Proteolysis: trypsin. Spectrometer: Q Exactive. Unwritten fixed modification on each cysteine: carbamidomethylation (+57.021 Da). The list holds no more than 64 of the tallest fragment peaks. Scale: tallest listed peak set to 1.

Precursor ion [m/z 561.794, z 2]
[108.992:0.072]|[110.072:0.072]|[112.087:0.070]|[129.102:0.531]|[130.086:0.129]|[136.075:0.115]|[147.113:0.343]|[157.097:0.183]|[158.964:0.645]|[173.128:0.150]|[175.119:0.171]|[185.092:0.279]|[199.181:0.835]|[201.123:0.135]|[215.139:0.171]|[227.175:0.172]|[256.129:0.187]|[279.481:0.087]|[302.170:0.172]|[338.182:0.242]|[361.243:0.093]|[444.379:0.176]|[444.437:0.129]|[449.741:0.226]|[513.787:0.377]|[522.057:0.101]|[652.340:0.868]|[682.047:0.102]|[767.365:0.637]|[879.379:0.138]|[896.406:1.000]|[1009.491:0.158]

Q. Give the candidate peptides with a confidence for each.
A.
#1 IIEN[+0.9840]GKEYR	high

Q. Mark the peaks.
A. 112.09 is Imm-R-17 | 136.08 is Imm-Y | 175.12 is y1 | 199.18 is a2 | 227.18 is b2 | 338.18 is y2 | 652.34 is y5 | 767.37 is y6 | 879.38 is y7-17 | 896.41 is y7 | 1009.49 is y8